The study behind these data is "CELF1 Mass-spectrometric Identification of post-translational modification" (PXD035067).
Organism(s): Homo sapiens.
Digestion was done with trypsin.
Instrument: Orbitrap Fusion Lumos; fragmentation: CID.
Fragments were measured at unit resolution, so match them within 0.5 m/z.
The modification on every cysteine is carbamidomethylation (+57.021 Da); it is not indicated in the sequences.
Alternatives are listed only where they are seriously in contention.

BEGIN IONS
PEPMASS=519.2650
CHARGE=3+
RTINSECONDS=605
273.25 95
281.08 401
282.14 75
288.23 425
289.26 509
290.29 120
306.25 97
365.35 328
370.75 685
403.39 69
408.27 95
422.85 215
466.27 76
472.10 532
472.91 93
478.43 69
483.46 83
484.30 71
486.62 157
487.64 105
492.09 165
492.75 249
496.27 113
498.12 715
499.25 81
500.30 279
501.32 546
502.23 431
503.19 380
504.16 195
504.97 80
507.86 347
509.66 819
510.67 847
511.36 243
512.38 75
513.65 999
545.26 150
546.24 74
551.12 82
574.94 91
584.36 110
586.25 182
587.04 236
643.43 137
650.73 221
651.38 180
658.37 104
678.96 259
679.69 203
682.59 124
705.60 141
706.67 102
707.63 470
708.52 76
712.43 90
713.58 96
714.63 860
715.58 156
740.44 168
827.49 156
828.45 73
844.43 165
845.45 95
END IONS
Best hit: KAALEAQN[Deamidated]ALHNM[Oxidation]K
Chance of being right: 95%
Other candidates: n/a
Molecular formula: C65H110N20O22S
Calculated mass: 1554.7824 Da
Error: -5.9 ppm
Intensity explained: 29%
Cleavages seen: 10 of 13
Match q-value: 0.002
Assigned peaks: 513.65 [prec-H2O+++], 714.63 [y13++], 365.35 [y6++], 678.96 [y12++], 587.04 [y10++], 422.85 [y7++], 844.43 [y7], 827.49 [b8], 545.26 [y4], 705.60 [b13++ or y13-H2O++], 643.43 [y11++], 496.27 [b5-NH3], 584.36 [b6], 658.37 [y5], 273.25 [y4++], 408.27 [y3], 845.45 [y7 isotope], 574.94 [b11++], 712.43 [b7], 828.45 [b8 isotope]